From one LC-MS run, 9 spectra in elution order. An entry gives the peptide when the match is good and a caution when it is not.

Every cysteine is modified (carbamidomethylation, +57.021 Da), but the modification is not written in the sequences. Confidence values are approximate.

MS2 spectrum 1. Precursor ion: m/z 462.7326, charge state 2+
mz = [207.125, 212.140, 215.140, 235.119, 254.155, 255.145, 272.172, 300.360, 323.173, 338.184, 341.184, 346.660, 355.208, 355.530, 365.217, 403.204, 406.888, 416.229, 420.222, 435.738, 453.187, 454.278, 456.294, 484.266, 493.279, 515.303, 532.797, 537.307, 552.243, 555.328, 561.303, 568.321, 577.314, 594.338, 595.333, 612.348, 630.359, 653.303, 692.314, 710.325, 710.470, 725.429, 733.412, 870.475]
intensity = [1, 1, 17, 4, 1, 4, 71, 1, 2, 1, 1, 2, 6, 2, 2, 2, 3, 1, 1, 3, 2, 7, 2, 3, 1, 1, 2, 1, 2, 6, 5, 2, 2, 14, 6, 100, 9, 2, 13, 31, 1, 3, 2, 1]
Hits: {"TLGTVT(+79.97)PR": 0.99}
Formula: C36H66N11O15P | Intensity explained: 76% | Cleavages seen: 3 of 7 | Order not fixed by the main ion series: T1-L2, G3-V5, P7-R8
Marked peaks: 215.140 -> b2 | 255.145 -> y2-NH3 | 272.172 -> y2 | 346.660 -> y6-H2O^2 | 355.208 -> y3-H3PO4 | 403.204 -> y7-H2O^2 | 453.187 -> y3 | 454.278 -> y4-H3PO4 | 555.328 -> y5-H3PO4 | 612.348 -> y6-H3PO4 | 692.314 -> y6-H2O | 710.325 -> y6 | 725.429 -> y7-H3PO4

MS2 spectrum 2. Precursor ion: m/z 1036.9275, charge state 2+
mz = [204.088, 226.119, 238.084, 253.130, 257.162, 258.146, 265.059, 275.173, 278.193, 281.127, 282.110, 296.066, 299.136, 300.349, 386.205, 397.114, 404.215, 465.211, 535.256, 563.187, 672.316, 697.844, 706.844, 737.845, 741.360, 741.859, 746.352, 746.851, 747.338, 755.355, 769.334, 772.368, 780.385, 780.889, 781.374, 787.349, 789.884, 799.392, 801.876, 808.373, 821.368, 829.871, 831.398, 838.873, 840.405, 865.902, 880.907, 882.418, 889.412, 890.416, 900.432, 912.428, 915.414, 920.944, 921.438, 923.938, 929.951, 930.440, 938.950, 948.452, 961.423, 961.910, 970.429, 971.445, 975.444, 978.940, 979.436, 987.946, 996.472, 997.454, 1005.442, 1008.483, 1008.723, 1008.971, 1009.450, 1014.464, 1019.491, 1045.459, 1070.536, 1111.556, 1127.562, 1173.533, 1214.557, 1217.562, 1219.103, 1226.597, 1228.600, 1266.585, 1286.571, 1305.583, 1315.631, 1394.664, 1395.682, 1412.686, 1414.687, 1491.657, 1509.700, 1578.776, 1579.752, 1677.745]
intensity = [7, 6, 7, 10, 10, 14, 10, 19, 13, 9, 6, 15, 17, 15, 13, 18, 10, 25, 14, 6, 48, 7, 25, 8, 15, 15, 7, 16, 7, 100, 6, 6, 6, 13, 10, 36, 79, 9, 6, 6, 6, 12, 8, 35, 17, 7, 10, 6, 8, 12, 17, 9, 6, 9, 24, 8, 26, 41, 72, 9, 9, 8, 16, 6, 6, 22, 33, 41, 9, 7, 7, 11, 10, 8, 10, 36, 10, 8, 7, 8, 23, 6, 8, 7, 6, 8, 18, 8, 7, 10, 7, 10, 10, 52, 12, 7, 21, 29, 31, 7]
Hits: {"S(+79.97)QTPS(+79.97)PSTLNIDHMEQK": 0.98}
Formula: C79H131N23O36P2S | Intensity explained: 46% | Cleavages seen: 13 of 16 | Order not fixed by the main ion series: S1-Q2, P4-S5, Q16-K17
Marked peaks: 257.162 -> y2-H2O | 258.146 -> y2-NH3 | 265.059 -> internal PS(+79.97) | 275.173 -> y2 | 296.066 -> b2 | 299.136 -> b3-H3PO4 | 386.205 -> y3-H2O | 397.114 -> b3 | 404.215 -> y3 | 535.256 -> y4 | 563.187 -> b5-H3PO4 | 672.316 -> y5 | 697.844 -> y12-H2O^2 | 706.844 -> y12^2 | 741.360 -> y13-H3PO4^2 | 741.859 -> y13-H3PO4^2+i | 769.334 -> y6-H2O | 787.349 -> y6 | 789.884 -> y14-H3PO4^2 | 829.871 -> y14-H2O^2 | 838.873 -> y14^2 | 840.405 -> y15-H3PO4^2 | 882.418 -> y7-H2O | 889.412 -> y15^2 | 900.432 -> y7 | 987.946 -> precursor-H3PO4^2 | 996.472 -> y8-H2O | 997.454 -> y8-NH3 | 1014.464 -> y8 | 1127.562 -> y9 | 1228.600 -> y10 | 1315.631 -> y11 | 1394.664 -> y12-H2O | 1395.682 -> y12-NH3 | 1412.686 -> y12 | 1578.776 -> y14-H3PO4

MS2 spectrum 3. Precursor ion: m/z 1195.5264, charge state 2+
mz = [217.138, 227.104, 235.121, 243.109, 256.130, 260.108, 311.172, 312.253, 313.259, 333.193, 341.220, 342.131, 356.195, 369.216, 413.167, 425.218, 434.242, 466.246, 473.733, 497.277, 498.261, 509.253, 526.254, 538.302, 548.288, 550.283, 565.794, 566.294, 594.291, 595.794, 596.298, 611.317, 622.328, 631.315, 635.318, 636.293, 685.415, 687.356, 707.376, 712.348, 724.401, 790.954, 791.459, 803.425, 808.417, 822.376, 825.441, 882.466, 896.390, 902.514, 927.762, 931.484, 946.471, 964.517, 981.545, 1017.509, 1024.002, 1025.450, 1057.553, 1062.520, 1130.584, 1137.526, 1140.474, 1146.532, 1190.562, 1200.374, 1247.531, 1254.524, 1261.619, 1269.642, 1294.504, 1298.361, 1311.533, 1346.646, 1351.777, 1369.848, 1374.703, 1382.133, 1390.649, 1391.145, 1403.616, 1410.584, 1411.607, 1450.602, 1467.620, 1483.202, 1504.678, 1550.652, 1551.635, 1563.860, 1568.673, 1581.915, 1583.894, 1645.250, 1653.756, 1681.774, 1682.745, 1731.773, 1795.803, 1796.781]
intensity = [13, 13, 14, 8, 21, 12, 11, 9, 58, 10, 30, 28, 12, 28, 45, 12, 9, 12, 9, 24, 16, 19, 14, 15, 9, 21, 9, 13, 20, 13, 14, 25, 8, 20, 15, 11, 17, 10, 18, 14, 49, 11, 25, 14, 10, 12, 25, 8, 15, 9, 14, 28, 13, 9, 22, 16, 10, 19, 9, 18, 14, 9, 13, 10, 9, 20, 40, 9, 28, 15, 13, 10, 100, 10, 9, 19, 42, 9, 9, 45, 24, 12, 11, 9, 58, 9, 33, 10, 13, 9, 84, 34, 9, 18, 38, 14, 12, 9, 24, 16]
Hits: {"S(+79.97)VSIQNITGVGNDENM(+15.99)SNTWK": 0.70, "SVS(+79.97)IQNITGVGNDENM(+15.99)SNTWK": 0.30}
Marked peaks (best match): 256.130 -> b3-H3PO4 | 333.193 -> y2 | 356.195 -> internal IQN | 369.216 -> b4-H3PO4 | 434.242 -> y3 | 497.277 -> b5-H3PO4 | 548.288 -> y4 | 611.317 -> b6-H3PO4 | 635.318 -> y5 | 724.401 -> b7-H3PO4 | 822.376 -> b7 | 825.441 -> b8-H3PO4 | 882.466 -> b9-H3PO4 | 896.390 -> y7 | 981.545 -> b10-H3PO4 | 1025.450 -> y8 | 1140.474 -> y9 | 1146.532 -> precursor-H3PO4^2 | 1247.531 -> y11-CH4SO | 1254.524 -> y10 | 1294.504 -> y11-NH3 | 1311.533 -> y11 | 1410.584 -> y12 | 1450.602 -> y13-NH3 | 1467.620 -> y13 | 1504.678 -> y14-CH4SO | 1550.652 -> y14-H2O | 1551.635 -> y14-NH3 | 1568.673 -> y14 | 1681.774 -> y15 | 1795.803 -> y16

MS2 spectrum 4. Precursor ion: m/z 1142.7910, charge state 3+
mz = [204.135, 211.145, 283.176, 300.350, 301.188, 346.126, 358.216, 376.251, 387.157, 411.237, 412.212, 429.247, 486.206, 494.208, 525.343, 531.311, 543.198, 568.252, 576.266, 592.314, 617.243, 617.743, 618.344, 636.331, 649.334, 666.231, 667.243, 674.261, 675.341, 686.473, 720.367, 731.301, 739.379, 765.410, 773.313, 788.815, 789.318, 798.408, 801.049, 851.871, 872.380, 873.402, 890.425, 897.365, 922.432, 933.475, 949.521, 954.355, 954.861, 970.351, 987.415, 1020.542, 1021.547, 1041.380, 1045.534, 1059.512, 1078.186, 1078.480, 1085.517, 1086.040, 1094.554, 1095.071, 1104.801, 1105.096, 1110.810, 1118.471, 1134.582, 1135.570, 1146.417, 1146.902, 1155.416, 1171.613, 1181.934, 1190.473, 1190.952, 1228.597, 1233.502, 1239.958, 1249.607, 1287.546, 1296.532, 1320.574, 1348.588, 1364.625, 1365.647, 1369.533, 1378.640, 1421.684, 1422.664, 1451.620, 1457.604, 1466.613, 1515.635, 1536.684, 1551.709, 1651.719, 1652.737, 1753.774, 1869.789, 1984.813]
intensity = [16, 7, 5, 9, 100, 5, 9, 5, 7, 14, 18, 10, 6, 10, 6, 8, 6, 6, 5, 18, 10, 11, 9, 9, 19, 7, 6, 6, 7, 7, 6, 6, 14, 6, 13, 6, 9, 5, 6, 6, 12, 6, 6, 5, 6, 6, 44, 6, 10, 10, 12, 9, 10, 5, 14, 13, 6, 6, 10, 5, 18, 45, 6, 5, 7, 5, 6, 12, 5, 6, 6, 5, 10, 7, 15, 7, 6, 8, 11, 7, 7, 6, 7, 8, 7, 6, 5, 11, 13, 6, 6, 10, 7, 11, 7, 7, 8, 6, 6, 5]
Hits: {"HGSS(+79.97)RS(+79.97)VVDMDLDDTDDGDDNAPLFYQPGK": 0.40, "HGS(+79.97)SRS(+79.97)VVDMDLDDTDDGDDNAPLFYQPGK": 0.35, "HGS(+79.97)S(+79.97)RSVVDMDLDDTDDGDDNAPLFYQPGK": 0.25}
Marked peaks (best match): 204.135 -> y2 | 283.176 -> y3-H2O | 301.188 -> y3 | 358.216 -> internal PLF | 387.157 -> b7-H3PO4^2 | 411.237 -> y4-H2O | 412.212 -> y4-NH3 | 429.247 -> y4 | 494.208 -> b9-H3PO4^2 | 543.198 -> b9^2 | 592.314 -> y5 | 617.243 -> b11-H3PO4^2 | 617.743 -> b11-H3PO4^2+i | 649.334 -> internal PLFYQ | 666.231 -> b11^2 | 731.301 -> b13-H3PO4^2 | 739.379 -> y6 | 773.313 -> b7-H3PO4 | 788.815 -> b14-H3PO4^2 | 789.318 -> b14-H3PO4^2+i | 872.380 -> b8-H3PO4 | 949.521 -> y8 | 954.355 -> b17-H3PO4^2 | 954.861 -> b17-H3PO4^2+i | 970.351 -> b8 | 987.415 -> b9-H3PO4 | 1020.542 -> y9 | 1021.547 -> y9+i | 1134.582 -> y10 | 1146.902 -> b20^2 | 1249.607 -> y11 | 1364.625 -> y12 | 1421.684 -> y13 | 1536.684 -> y14 | 1651.719 -> y15

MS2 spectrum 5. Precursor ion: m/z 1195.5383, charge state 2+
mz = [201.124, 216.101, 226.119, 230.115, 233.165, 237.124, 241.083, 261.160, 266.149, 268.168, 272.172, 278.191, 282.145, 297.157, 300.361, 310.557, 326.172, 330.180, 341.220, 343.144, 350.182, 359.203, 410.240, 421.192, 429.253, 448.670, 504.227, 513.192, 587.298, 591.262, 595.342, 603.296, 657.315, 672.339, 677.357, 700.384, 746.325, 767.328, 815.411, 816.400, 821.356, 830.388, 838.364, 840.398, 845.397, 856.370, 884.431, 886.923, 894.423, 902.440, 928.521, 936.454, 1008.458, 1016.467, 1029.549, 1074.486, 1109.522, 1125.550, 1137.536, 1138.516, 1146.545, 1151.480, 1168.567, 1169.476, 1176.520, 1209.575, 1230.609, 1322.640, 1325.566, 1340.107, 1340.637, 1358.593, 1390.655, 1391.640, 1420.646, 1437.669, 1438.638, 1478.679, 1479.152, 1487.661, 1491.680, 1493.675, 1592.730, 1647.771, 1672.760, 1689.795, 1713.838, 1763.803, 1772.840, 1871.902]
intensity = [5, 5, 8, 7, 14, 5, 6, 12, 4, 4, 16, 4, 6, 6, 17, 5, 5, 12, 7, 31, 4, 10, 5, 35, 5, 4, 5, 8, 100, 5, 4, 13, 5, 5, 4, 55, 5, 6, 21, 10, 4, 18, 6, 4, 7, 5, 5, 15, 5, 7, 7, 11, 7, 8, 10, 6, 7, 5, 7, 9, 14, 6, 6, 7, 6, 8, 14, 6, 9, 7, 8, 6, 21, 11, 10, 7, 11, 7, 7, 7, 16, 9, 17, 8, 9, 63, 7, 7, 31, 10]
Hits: {"FICVT(+79.97)PTTCSNTIDLPMSPR": 0.99}
Formula: C98H161N26O35PS3 | Intensity explained: 54% | Cleavages seen: 13 of 19 | Order not fixed by the main ion series: F1-I2, V4-T5, S10-N11, T12-I13, P16-M17, P19-R20
Marked peaks: 233.165 -> a2 | 261.160 -> b2 | 272.172 -> y2 | 326.172 -> internal DLP | 359.203 -> y3 | 421.192 -> b3 | 587.298 -> y5 | 603.296 -> b5-H3PO4 | 700.384 -> y6 | 815.411 -> y7 | 845.397 -> y15^2 | 886.923 -> y16-H3PO4^2 | 902.440 -> b8-H3PO4 | 936.454 -> y17-H3PO4^2 | 1016.467 -> y18-H3PO4^2 | 1029.549 -> y9 | 1125.550 -> y10-H2O | 1146.545 -> precursor-H3PO4^2 | 1230.609 -> y11 | 1390.655 -> y12 | 1491.680 -> y13 | 1592.730 -> y14 | 1672.760 -> y15-NH3 | 1689.795 -> y15 | 1772.840 -> y16-H3PO4 | 1871.902 -> y17-H3PO4

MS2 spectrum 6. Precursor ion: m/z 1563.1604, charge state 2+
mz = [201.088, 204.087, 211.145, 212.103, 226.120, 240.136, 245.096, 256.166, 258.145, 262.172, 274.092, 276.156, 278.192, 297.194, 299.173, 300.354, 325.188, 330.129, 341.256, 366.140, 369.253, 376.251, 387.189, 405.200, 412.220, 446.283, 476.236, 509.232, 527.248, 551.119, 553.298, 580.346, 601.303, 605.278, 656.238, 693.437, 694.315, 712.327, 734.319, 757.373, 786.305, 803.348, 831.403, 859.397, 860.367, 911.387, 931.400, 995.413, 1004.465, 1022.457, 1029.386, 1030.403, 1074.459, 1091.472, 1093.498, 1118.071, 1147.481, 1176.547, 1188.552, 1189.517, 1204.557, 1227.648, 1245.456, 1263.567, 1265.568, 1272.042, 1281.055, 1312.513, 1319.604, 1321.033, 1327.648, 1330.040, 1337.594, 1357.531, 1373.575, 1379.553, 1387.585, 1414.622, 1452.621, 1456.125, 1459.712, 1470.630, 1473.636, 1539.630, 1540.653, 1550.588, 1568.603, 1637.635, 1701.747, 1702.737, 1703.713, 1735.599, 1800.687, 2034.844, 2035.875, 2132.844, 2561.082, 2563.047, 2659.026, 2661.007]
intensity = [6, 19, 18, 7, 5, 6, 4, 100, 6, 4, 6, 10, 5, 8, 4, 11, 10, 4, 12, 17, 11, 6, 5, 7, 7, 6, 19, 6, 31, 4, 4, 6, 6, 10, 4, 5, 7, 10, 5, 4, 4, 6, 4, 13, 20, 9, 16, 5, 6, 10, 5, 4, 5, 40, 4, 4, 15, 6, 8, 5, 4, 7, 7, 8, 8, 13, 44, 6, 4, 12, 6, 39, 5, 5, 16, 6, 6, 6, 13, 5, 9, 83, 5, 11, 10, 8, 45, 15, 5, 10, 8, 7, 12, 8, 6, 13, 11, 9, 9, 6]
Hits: {"AALIPGGLSDGQFYS(+79.97)PPESEAGS(+79.97)EEAEEK": 0.99}
Formula: C128H195N31O56P2 | Intensity explained: 54% | Cleavages seen: 14 of 28 | Order not fixed by the main ion series: A1-L3, P5-G7, S9-F13, P16-E18, S19-E20, A21-S23, E28-K29
Marked peaks: 201.088 -> internal EA | 211.145 -> internal IP | 212.103 -> internal PGG | 256.166 -> b3 | 258.145 -> y2-H2O | 276.156 -> y2 | 325.188 -> internal IPGG | 330.129 -> internal EEA | 341.256 -> a4 | 369.253 -> b4 | 387.189 -> y3-H2O | 405.200 -> y3 | 412.220 -> internal PGGLS | 476.236 -> y4 | 527.248 -> internal PGGLSD | 580.346 -> b7 | 605.278 -> y5 | 693.437 -> b8 | 734.319 -> y6 | 803.348 -> y7-H3PO4 | 860.367 -> y8-H3PO4 | 931.400 -> y9-H3PO4 | 1029.386 -> y9 | 1147.481 -> y11-H3PO4 | 1227.648 -> b13 | 1245.456 -> y11 | 1330.040 -> y25-H3PO4^2 | 1373.575 -> y13-H3PO4 | 1459.712 -> b15-H3PO4 | 1470.630 -> y14-H3PO4 | 1550.588 -> y14-H2O | 1568.603 -> y14 | 1637.635 -> y15-H3PO4 | 1735.599 -> y15 | 1800.687 -> y16-H3PO4 | 2132.844 -> y19-H3PO4

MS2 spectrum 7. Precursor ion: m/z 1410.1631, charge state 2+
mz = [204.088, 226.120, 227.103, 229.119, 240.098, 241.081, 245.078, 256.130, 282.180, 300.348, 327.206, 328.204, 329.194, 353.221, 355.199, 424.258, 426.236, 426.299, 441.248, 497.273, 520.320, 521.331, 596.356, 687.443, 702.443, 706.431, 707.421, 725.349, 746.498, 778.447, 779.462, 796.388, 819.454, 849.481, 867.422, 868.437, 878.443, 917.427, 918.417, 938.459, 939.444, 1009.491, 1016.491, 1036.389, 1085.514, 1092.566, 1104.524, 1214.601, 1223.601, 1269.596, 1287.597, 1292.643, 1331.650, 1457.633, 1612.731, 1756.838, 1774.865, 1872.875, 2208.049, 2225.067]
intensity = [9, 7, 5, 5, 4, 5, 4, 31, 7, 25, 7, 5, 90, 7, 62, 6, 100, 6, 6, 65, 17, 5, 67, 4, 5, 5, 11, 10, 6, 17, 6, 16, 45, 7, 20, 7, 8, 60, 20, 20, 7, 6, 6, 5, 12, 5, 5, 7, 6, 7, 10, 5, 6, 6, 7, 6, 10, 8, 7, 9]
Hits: {"(+42.01)-AAAVAAPLAAGGEEAAATTS(+79.97)VPGS(+79.97)PGLPGR": 0.85, "(+42.01)-AAAVAAPLAAGGEEAAAT(+79.97)TSVPGS(+79.97)PGLPGR": 0.10, "(+42.01)-AAAVAAPLAAGGEEAAATT(+79.97)SVPGS(+79.97)PGLPGR": 0.05}
Formula: C114H189N33O46P2 | Intensity explained: 63% | Cleavages seen: 12 of 29 | Order not fixed by the main ion series: A1-A3, P7-A9, G11-E13, E14-A15, A16-S20, P22-S24, P25-L27, P28-R30
Marked peaks (best match): 256.130 -> b3 | 282.180 -> internal APL | 327.206 -> a4 | 329.194 -> y3 | 353.221 -> internal AAPL | 355.199 -> b4 | 426.236 -> b5 | 497.273 -> b6 | 596.356 -> y6 | 778.447 -> b9 | 819.454 -> y9-H3PO4 | 849.481 -> b10 | 917.427 -> y9 | 1016.491 -> y10 | 1085.514 -> y11-H3PO4 | 1092.566 -> b13 | 1292.643 -> b15 | 2225.067 -> y24-H3PO4

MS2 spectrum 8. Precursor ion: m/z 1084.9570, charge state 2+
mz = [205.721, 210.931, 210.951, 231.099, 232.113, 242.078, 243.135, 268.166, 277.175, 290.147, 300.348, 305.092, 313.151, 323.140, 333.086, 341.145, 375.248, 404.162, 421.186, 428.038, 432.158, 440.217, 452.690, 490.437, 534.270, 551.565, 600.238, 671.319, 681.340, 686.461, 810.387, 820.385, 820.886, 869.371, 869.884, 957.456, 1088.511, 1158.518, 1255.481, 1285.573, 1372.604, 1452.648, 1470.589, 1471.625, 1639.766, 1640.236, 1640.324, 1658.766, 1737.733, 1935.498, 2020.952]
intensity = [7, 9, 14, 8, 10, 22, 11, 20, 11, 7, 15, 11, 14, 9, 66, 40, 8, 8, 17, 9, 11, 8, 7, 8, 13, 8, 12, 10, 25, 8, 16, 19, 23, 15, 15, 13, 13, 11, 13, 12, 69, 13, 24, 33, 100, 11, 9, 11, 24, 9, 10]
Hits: {"GDCVPAVSQS(+79.97)MFEFLMDR": 0.90}
Formula: C89H138N23O32PS3 | Intensity explained: 60% | Cleavages seen: 12 of 17 | Order not fixed by the main ion series: G1-C3, P5-A6, S8-Q9, D17-R18
Marked peaks: 268.166 -> internal VPA | 290.147 -> y2 | 305.092 -> a3 | 333.086 -> b3 | 404.162 -> y3-NH3 | 421.186 -> y3 | 432.158 -> b4 | 534.270 -> y4 | 600.238 -> b6 | 681.340 -> y5 | 810.387 -> y6 | 820.385 -> y14-H3PO4^2 | 820.886 -> y14-H3PO4^2+i | 869.371 -> y14^2 | 957.456 -> y7 | 1088.511 -> y8 | 1255.481 -> y9 | 1285.573 -> y10-H3PO4 | 1372.604 -> y11-H3PO4 | 1470.589 -> y11 | 1639.766 -> y14-H3PO4 | 1737.733 -> y14

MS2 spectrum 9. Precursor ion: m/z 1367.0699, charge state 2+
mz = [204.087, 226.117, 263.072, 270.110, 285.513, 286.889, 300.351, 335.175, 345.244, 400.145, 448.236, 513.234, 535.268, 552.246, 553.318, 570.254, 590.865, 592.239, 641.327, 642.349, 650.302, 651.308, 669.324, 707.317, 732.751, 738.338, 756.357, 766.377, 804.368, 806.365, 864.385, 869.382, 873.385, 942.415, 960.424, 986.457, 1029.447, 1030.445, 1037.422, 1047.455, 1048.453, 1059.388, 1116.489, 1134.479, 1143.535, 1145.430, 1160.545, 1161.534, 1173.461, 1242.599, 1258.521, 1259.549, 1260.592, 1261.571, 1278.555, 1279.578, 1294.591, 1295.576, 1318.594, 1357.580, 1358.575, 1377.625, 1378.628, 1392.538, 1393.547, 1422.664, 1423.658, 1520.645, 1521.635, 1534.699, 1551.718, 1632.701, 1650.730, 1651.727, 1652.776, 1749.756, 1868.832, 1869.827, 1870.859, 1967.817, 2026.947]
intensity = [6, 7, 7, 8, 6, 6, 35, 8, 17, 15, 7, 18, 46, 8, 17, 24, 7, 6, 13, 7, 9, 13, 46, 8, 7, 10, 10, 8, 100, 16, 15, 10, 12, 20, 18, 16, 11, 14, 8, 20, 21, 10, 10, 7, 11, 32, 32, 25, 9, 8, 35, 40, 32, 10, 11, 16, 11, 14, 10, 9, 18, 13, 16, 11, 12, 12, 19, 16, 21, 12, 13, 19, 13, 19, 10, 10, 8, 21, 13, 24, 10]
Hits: {"S(+79.97)ESGGLGVSMVEYVLSSS(+79.97)PGDSCLR": 0.80, "SES(+79.97)GGLGVSMVEYVLSSS(+79.97)PGDSCLR": 0.15}
Marked peaks (best match): 270.110 -> internal PGD | 400.145 -> b5-H3PO4 | 448.236 -> y3 | 513.234 -> b6-H3PO4 | 535.268 -> y4 | 570.254 -> b7-H3PO4 | 650.302 -> y5 | 669.324 -> b8-H3PO4 | 707.317 -> y6 | 756.357 -> b9-H3PO4 | 804.368 -> y7 | 873.385 -> y8-H3PO4 | 960.424 -> y9-H3PO4 | 986.457 -> b11-H3PO4 | 1047.455 -> y10-H3PO4 | 1048.453 -> y10-H3PO4+i | 1145.430 -> y10 | 1160.545 -> y11-H3PO4 | 1258.521 -> y11 | 1278.555 -> b13-H3PO4 | 1357.580 -> y12 | 1358.575 -> precursor-NH3^2 | 1377.625 -> b14-H3PO4 | 1378.628 -> b14-H3PO4+i | 1422.664 -> y13-H3PO4 | 1423.658 -> y13-H3PO4+i | 1520.645 -> y13 | 1551.718 -> y14-H3PO4 | 1868.832 -> y17-H3PO4

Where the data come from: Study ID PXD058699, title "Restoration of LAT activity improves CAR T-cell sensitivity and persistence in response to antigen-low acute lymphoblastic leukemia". Sample: Homo sapiens. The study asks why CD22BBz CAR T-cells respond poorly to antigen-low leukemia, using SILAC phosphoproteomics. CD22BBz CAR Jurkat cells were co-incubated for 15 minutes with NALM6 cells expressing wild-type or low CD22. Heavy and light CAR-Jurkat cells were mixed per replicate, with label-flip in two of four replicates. Sample conditions: strain: Jurkat (CD22BBz CAR clone) co-incubated with NALM6; material: cells; time: 15 min co-incubation; extract: phosphopeptides (TiO2 and Fe-NTA enrichment); fraction: high pH fraction 11. Enzyme used for proteolysis: trypsin. The spectra come from Q Exactive HF-X, and fragmentation was by HCD.